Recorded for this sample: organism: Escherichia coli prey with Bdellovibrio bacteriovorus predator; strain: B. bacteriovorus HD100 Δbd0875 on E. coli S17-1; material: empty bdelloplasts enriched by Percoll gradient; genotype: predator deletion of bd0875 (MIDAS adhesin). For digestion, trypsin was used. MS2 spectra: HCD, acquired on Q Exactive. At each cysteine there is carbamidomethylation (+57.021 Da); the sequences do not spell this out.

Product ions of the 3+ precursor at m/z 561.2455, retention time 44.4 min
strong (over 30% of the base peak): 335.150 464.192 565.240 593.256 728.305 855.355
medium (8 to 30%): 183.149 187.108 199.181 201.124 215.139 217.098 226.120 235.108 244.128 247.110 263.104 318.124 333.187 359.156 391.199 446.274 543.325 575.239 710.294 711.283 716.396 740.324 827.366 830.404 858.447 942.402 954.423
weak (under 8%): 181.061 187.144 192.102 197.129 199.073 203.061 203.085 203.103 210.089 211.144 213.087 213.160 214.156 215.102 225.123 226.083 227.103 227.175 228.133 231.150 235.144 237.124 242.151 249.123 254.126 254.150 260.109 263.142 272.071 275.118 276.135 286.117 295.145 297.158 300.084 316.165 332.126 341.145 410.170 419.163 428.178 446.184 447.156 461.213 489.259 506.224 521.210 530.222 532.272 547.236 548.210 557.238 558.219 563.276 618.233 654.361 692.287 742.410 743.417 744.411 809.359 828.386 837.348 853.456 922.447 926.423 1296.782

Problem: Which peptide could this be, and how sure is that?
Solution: KDDSFFDVYTECR, probability 99%

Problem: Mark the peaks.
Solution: {"187.108": "int DV-28", "215.102": "int DV", "217.098": "int SF-18", "226.120": "b2-18", "227.103": "b2-17", "235.108": "int SF", "235.144": "int VY-28", "244.128": "b2", "263.104": "int FD", "263.142": "int VY", "295.145": "int FF", "318.124": "y2-17", "335.150": "y2", "341.145": "b3-18", "359.156": "b3", "410.170": "int FFD", "428.178": "b7^2", "446.184": "b4", "464.192": "y3", "547.236": "y4-18", "548.210": "y4-17", "565.240": "y4", "575.239": "b5-18", "593.256": "b5", "710.294": "y5-18", "711.283": "y5-17", "728.305": "y5", "740.324": "b6", "809.359": "y6-18", "827.366": "y6", "837.348": "b7-18", "855.355": "b7", "926.423": "a8", "942.402": "y7", "954.423": "b8"}